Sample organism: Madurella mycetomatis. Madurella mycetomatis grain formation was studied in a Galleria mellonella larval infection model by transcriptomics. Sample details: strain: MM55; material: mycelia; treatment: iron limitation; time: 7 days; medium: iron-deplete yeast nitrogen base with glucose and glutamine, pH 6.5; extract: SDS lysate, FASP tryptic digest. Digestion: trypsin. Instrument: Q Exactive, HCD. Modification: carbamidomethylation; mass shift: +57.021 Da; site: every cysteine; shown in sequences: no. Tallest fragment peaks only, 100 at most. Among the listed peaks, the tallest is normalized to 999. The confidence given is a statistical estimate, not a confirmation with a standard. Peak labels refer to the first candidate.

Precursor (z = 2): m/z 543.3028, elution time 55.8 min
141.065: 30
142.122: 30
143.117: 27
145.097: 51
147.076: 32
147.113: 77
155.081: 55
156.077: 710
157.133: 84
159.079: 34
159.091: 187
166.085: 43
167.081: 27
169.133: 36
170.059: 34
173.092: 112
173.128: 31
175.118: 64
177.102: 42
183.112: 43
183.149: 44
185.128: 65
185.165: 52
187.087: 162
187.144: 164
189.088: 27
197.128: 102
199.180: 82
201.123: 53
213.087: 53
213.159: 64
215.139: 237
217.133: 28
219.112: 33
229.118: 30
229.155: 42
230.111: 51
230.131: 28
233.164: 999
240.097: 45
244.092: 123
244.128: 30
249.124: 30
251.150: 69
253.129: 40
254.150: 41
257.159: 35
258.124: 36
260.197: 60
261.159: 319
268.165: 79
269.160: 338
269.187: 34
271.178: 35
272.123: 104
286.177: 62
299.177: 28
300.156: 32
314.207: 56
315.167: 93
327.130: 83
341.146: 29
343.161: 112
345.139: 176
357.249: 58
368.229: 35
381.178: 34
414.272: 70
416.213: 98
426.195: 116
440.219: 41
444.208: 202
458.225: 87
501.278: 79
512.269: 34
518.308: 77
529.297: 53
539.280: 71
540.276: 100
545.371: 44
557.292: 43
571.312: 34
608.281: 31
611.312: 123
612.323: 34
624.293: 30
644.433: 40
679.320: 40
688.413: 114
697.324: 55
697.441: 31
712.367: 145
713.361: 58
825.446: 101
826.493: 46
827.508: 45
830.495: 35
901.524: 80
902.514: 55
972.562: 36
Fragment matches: y1 (156.077), y2 (269.160), y3 (368.229), y5 (540.276), y6 (611.312), y7 (712.367), y8 (825.446), b2 (261.159), y2-H2O (251.150), a2 (233.164), internal TAG (230.111), internal AGD (244.092), internal ITA-H2O (268.165), internal GDV (272.123), internal ITA (286.177), internal AGDV (343.161), internal TAGD (345.139)
Likeliest peptide: FIITAGDVIH [0.99]
Modified residues: none
Calculated mass: 1084.5917 Da
Precursor mass error: -0.6 ppm
Matched intensity: 43%
Taxon: Madurella mycetomatis
Cleavage: one end was not made by the enzyme